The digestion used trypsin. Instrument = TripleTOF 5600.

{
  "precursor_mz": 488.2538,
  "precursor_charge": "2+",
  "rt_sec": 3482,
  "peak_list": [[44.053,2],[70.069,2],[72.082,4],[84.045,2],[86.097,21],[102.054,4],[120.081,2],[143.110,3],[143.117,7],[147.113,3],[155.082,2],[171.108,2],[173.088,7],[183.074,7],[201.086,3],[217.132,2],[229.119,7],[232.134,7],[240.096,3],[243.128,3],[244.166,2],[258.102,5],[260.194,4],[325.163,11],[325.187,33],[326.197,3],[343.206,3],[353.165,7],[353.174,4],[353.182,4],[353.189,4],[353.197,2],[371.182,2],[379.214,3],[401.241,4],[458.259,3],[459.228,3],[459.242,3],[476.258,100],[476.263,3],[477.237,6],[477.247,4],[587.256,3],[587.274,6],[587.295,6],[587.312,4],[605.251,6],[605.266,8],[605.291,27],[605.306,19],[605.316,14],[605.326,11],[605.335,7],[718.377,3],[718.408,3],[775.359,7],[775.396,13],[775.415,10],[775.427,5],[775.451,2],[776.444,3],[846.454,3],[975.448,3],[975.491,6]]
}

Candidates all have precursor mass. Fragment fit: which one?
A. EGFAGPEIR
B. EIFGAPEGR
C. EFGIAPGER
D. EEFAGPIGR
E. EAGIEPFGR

Answer E: EAGIEPFGR.

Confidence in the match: 0.99
Peak annotations: {"86.097": "immonium L/I", "605.306": "y5", "775.415": "y7", "232.134": "y2", "173.088": "a2", "183.074": "b2-H2O", "587.295": "y5-H2O", "975.491": "p", "258.102": "b3", "353.182": "b4-H2O", "102.054": "a1", "379.214": "y3", "476.263": "y4", "846.454": "y8", "201.086": "b2", "718.377": "y6", "240.096": "b3-H2O", "459.228": "y4-NH3", "371.182": "b4", "120.081": "immonium F", "84.045": "immonium E-H2O"}